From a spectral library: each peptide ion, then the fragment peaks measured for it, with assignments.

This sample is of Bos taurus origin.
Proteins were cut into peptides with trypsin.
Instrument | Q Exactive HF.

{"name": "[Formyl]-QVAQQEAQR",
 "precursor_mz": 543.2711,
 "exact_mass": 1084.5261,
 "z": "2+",
 "mz": [84.045, 84.081, 86.096, 101.071, 110.071, 115.050, 120.081, 129.066, 129.102, 130.086, 143.117, 147.112, 157.060, 175.118, 185.055, 200.101, 202.082, 212.969, 228.134, 235.118, 238.118, 256.129, 257.126, 294.181, 303.176, 327.165, 338.182, 374.213, 503.256, 525.234, 534.242, 540.281, 631.316, 637.292, 718.381, 742.347, 759.370, 782.378, 830.407, 883.421],
 "h": [188, 181, 255, 171, 118, 114, 99, 132, 464, 175, 174, 404, 442, 574, 193, 145, 612, 226, 445, 163, 162, 999, 105, 332, 153, 204, 506, 267, 240, 142, 204, 108, 453, 173, 109, 170, 507, 122, 647, 132],
 "annotation": ["imm(E-H2O)", "", "", "imm(Q)", "", "", "", "a1", "", "", "", "", "b1", "y1", "", "internal AQ", "", "", "a2", "", "b2-H2O", "b2", "", "", "y2", "b3", "", "y3", "y4", "", "", "", "y5", "", "", "y6-NH3", "y6", "", "y7", ""]}
How sure: 85%

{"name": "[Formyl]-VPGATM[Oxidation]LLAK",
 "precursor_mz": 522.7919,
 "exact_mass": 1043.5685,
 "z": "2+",
 "mz": [84.081, 86.097, 100.076, 110.071, 120.081, 127.087, 129.102, 130.087, 147.113, 155.081, 200.139, 212.969, 218.150, 225.123, 226.118, 245.128, 282.145, 309.156, 327.165, 331.234, 353.180, 362.175, 427.260, 444.316, 450.255, 459.260, 474.201, 527.354, 569.275, 587.287, 591.353, 628.402, 692.400, 699.438, 700.358, 756.462, 763.441, 771.409, 802.450, 820.459],
 "h": [56, 280, 22, 33, 60, 78, 127, 73, 181, 161, 26, 45, 177, 174, 77, 29, 205, 20, 24, 48, 28, 29, 235, 31, 129, 999, 26, 22, 20, 68, 29, 62, 110, 44, 38, 140, 89, 24, 26, 281],
 "annotation": ["imm(K-NH3)", "imm(L/I)", "a1", "", "", "internal PG-CO", "y1-H2O", "y1-NH3", "y1", "internal PG", "y2-H2O", "", "y2", "b2", "internal PGA", "", "b3", "", "internal PGAT", "y3", "b4", "internal TM[Oxidation]L", "y9-CH4SO^2", "y4", "y9-H2O^2", "y9^2", "internal PGATM[Oxidation]", "y5-CH4SO", "", "internal PGATM[Oxidation]L", "y5", "y6-CH4SO", "y6", "y7-CH4SO", "", "y8-CH4SO", "y7", "", "y8-H2O", "y8"]}
How sure: 85%

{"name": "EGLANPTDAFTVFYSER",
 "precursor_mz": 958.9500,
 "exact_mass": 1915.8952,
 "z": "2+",
 "mz": [133.336, 136.076, 147.113, 159.091, 171.113, 173.129, 175.119, 191.117, 199.073, 201.123, 211.144, 212.967, 215.139, 235.119, 282.145, 300.158, 325.186, 440.212, 468.221, 492.742, 495.271, 572.218, 701.316, 779.901, 780.388, 800.387, 846.457, 847.449, 901.437, 983.491, 1048.516, 1119.544, 1120.531, 1216.608, 1234.564, 1432.660, 1546.724, 1558.789, 1559.785, 1774.965],
 "h": [128, 343, 159, 169, 126, 163, 256, 263, 181, 159, 135, 421, 146, 163, 166, 200, 131, 205, 158, 177, 135, 164, 278, 127, 124, 176, 240, 162, 193, 174, 198, 362, 147, 214, 165, 999, 167, 213, 240, 148],
 "annotation": ["", "imm(Y)", "", "", "internal GL", "internal TV-CO", "y1", "", "", "internal TV", "", "", "", "", "b3-H2O", "b3", "", "", "", "", "", "", "y5", "", "", "y6", "", "", "y7", "", "y8", "y9", "", "b12", "y10", "y12", "y13", "", "", ""]}
How sure: 99%